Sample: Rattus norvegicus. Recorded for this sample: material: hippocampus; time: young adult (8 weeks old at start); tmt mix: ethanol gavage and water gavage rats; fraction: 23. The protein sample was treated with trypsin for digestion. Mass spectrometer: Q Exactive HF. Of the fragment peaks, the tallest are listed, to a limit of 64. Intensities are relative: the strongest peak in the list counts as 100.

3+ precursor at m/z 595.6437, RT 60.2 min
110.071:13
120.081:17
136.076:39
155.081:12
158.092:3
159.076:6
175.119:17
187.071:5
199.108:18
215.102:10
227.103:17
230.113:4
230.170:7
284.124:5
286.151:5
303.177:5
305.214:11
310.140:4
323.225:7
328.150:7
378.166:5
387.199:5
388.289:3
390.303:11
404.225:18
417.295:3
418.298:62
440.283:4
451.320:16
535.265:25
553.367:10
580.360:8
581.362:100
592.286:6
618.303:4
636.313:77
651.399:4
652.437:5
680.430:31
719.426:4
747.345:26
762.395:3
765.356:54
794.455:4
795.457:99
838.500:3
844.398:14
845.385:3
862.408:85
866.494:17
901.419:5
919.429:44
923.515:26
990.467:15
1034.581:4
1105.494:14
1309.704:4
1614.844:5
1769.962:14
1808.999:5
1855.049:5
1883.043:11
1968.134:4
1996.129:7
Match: [+304.2071]-LYVDAGPETMTQR
Assignment confidence: 0.99
Could also be: -
Modifications: a TMTpro tag on the N-terminus; Calculated monoisotopic mass: 1783.9099 Da; Error: -0.4 ppm; Share of listed intensity explained: 85%; Backbone bonds with an ion: 12 of 12; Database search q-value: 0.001; Neutral mass: 1783.909 Da; Specificity: one end was not made by the enzyme
Identified fragments:
175.119 → y1
303.177 → y2
404.225 → y3
535.265 → y4
636.313 → y5
765.356 → y6
862.408 → y7
919.429 → y8
990.467 → y9
1105.494 → y10
418.298 → b1
581.362 → b2
680.430 → b3
795.457 → b4
866.494 → b5
923.515 → b6
158.092 → y1-NH3
286.151 → y2-NH3
387.199 → y3-NH3
618.303 → y5-H2O
747.345 → y6-H2O
844.398 → y7-H2O
845.385 → y7-NH3
901.419 → y8-H2O
390.303 → a1
553.367 → a2
652.437 → a3
838.500 → a5
155.081 → int GP
159.076 → int DA-CO
187.071 → int DA
199.108 → int PE-CO
215.102 → int VD
227.103 → int PE
230.113 → int TQ
284.124 → int GPE
310.140 → int PET-H2O
328.150 → int PET
378.166 → int YVD
136.076 → imm. Y
305.214 → tag ion